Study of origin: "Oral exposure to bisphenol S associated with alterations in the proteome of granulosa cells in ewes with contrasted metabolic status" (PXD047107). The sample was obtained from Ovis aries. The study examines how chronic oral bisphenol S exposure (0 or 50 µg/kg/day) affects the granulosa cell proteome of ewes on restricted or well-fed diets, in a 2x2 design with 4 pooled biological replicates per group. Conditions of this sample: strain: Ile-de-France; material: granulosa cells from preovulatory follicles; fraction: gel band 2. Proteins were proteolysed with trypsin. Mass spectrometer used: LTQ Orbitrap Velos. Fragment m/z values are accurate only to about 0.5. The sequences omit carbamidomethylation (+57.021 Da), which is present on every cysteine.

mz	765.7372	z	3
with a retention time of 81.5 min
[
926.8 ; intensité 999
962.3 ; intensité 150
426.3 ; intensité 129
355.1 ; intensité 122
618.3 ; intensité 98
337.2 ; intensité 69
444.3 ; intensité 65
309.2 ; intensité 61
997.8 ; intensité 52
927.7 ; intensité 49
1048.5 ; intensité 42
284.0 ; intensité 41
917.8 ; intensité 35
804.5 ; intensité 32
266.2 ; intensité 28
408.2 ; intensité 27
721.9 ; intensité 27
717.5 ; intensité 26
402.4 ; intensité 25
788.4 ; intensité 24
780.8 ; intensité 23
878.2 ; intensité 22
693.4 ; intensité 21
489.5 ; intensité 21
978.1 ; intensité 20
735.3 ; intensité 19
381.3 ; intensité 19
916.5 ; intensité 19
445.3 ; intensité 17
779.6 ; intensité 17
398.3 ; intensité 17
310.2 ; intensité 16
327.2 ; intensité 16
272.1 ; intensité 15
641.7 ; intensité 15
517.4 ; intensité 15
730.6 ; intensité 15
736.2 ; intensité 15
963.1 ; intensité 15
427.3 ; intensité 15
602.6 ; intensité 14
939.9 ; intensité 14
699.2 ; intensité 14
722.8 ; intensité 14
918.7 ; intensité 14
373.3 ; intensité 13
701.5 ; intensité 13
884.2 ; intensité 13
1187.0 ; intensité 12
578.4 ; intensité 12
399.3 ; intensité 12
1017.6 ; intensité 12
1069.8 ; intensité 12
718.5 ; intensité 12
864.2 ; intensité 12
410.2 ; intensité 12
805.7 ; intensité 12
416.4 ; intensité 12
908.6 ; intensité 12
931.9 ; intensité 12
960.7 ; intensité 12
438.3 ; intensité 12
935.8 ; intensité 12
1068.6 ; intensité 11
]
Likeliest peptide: EATAAPPQDLLDRLSSLDNLR
Assignment confidence: 99%
Theoretical neutral mass: 2294.1866 Da | Share of listed intensity explained: 65% | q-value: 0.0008 | Precursor neutral mass: 2294.190 Da
Identified fragments: b4-H2O 355.1, y3 402.4, b5-H2O 426.3, b5-H2O M+1 427.3, b5 444.3, b5 M+1 445.3, y16 3+ 618.3, y6 717.5, y6 M+1 718.5, y7 804.5, y7 M+1 805.7, y15 2+ 878.2, y16 2+ 926.8, y17 2+ 962.3, y18 2+ 997.8